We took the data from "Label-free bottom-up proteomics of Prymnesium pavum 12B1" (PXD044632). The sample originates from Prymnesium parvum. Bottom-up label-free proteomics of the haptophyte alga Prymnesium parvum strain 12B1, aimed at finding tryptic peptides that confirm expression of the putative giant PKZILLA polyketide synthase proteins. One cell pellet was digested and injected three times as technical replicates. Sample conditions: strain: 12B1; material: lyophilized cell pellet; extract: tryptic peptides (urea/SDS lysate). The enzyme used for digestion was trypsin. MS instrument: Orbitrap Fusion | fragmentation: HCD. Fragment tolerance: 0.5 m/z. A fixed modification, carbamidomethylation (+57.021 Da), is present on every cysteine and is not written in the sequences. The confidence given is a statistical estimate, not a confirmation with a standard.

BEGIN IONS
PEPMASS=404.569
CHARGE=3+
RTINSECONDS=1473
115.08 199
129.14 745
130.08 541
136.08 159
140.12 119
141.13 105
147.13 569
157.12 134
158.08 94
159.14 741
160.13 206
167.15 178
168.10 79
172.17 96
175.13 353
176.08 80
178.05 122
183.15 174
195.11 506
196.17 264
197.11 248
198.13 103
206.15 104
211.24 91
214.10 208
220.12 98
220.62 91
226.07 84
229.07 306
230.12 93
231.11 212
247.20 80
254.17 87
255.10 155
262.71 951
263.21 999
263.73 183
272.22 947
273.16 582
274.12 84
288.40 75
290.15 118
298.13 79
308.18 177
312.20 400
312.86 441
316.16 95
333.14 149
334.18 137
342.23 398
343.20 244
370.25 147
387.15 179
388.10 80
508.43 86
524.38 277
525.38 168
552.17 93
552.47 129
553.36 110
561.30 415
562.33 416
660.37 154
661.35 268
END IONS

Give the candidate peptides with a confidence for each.
GRKPIVGGNWK - 99%

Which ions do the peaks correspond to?
129.14  y1-H2O
159.14  immonium W
147.13  y1
561.30  y5
342.23  b3
214.10  b2
387.15  y7²⁺
660.37  y6
333.14  y2
552.47  b5
220.12  b4²⁺

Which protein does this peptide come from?
Triosephosphate isomerase (AB1Y20_020169, A0AB34JWJ5), residues 2 to 12.

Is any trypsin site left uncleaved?
1 left uncut: after R2.